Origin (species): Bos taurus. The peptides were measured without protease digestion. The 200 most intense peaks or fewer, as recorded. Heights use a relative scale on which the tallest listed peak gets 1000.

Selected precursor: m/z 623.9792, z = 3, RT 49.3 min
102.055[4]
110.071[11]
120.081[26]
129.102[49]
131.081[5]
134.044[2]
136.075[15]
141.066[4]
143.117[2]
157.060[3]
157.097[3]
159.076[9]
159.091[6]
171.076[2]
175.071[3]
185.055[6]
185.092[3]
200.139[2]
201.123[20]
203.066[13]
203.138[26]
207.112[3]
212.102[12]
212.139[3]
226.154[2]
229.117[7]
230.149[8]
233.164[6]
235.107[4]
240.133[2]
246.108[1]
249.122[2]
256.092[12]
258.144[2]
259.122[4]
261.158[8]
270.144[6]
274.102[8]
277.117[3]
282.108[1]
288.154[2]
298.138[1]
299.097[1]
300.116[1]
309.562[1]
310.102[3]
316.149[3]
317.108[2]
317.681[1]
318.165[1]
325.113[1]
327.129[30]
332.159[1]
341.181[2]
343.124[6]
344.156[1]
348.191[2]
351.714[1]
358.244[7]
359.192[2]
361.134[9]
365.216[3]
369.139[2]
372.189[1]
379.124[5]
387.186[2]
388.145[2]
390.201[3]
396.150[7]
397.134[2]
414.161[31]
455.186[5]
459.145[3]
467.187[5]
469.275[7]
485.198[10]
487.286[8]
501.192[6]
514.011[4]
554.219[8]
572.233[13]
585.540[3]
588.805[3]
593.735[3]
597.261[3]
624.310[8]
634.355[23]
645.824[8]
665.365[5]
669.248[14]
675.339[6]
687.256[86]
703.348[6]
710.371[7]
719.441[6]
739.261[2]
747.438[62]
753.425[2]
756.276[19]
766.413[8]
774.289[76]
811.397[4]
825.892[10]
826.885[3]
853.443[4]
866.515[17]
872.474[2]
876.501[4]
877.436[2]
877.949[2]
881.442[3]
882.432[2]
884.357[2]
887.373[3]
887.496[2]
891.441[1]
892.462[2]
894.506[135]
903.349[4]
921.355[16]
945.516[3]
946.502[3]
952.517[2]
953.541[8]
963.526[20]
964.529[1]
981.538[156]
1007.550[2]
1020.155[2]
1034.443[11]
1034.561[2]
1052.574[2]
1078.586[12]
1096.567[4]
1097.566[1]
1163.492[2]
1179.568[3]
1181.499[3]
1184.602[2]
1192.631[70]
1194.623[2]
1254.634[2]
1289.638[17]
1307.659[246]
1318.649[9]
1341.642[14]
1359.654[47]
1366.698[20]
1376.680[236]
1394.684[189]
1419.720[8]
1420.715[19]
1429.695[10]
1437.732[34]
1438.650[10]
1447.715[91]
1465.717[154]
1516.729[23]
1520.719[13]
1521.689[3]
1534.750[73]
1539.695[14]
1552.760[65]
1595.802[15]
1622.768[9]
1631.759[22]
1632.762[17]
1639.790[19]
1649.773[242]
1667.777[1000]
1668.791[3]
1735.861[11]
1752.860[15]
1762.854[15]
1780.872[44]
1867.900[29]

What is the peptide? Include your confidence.
KTKEFLFSPNDSASDIA
Estimated confidence: very strong, 99%
Other contenders: n/a

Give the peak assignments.
102.055 (Imm-E), 120.081 (Imm-F), 131.081 (int SA-CO), 141.066 (int SA-H2O), 157.097 (int SP-CO), 159.076 (int SA), 175.071 (int DS-CO), 185.055 (int DS-H2O), 185.092 (int SP), 201.123 (int DI-CO), 203.066 (int DS), 203.138 (y2), 207.112 (int FS-CO), 212.102 (int PN), 212.139 (b2-H2O), 229.117 (int DI), 230.149 (b2), 233.164 (int FL-CO), 235.107 (int FS), 240.133 (int KE-H2O), 246.108 (int SAS), 249.122 (int EF-CO), 256.092 (int DSA-H2O), 258.144 (int KE), 261.158 (int FL), 274.102 (int DSA), 277.117 (int EF), 298.138 (int SDI-H2O), 299.097 (int NDS-H2O), 316.149 (int SDI), 317.108 (int NDS), 317.681 (b5(2+)), 318.165 (y3), 327.129 (int PND), 332.159 (int FSP), 341.181 (int TKE-H2O), 348.191 (int LFS), 358.244 (b3), 359.192 (int TKE), 361.134 (int DSAS), 365.216 (b6-H2O(2+)), 372.189 (int EFL-H2O), 387.186 (y4-H2O), 388.145 (int NDSA), 390.201 (int EFL), 414.161 (int SPND), 469.275 (b4-H2O), 485.198 (int PNDSA), 487.286 (b4), 572.233 (int PNDSAS), 634.355 (b5), 645.824 (b11-NH3(2+)), 719.441 (a6), 747.438 (b6), 866.515 (a7), 876.501 (b7-H2O), 882.432 (b16-NH3(2+)), 894.506 (b7), 953.541 (a8), 963.526 (b8-H2O), 964.529 (b8-H2O iso1), 981.538 (b8), 1078.586 (b9), 1192.631 (b10), 1289.638 (b11-H2O), 1307.659 (b11), 1366.698 (a12), 1376.680 (b12-H2O), 1394.684 (b12), 1437.732 (a13), 1447.715 (b13-H2O), 1465.717 (b13), 1534.750 (b14-H2O), 1552.760 (b14), 1622.768 (y15-H2O), 1639.790 (a15), 1649.773 (b15-H2O), 1667.777 (b15), 1668.791 (b15 iso1), 1762.854 (b16-H2O), 1780.872 (b16)

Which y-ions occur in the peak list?
y2 and y3.

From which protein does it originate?
Ubiquitin-like protein 3 (UBL3, Q2TA46), residues 20 to 36.